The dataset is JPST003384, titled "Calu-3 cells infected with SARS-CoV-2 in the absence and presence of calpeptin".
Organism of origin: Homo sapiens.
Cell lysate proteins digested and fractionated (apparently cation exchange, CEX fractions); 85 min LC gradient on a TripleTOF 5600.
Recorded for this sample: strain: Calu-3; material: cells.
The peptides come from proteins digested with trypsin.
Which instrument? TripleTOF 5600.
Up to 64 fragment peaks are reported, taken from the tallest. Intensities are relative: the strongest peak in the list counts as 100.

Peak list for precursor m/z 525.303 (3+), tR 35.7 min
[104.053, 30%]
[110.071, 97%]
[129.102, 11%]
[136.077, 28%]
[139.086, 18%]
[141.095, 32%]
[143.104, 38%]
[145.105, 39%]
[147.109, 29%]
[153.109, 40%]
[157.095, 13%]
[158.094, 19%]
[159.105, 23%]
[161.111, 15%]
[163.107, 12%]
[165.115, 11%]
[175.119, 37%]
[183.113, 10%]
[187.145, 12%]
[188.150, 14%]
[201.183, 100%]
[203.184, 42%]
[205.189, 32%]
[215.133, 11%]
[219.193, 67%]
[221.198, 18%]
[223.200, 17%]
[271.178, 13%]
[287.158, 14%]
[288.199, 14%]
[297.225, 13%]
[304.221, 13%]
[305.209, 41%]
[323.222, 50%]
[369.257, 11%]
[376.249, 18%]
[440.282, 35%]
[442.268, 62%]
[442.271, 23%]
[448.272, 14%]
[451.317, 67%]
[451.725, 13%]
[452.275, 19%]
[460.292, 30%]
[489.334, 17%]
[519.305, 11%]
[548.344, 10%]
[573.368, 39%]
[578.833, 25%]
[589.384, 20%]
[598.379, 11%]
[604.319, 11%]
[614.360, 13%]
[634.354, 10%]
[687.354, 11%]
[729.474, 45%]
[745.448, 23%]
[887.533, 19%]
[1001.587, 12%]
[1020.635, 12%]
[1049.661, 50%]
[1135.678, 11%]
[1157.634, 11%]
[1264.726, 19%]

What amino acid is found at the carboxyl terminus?
R, that is, arginine.

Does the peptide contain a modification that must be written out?
Yes, specifically an iTRAQ 8-plex tag on the N-terminus.

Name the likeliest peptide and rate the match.
(itraq8)-HMNSAGVLATLR
Chance of being right: 0.90
Not ruled out: n/a

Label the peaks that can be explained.
y1 +R = 175.12; y2 +L = 288.20; y4 +AT = 460.29; y5 +L = 573.37; y7 +GV = 729.47; y9 +SA = 887.53; y10 +N = 1001.59; b1 +(itraq8)-H = 442.27; b2^2 +M = 287.16; b3 +N = 687.35; b6^2 +SAG = 451.73; y1-NH3 = 158.09; y2-NH3 = 271.18; prec-H2O^3 = 519.31; imm M = 104.05; imm H = 110.07

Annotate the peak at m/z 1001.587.
At m/z 1001.587 the ion is y10, which denotes the last 10 residues (NSAGVLATLR), charge 1+.

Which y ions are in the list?
y1, y2, y4, y5, y7, y9 and y10.

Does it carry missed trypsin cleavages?
Count: 0.

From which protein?
3'(2'),5'-bisphosphate nucleotidase 1 (BPNT1, O95861), residues 278 to 289.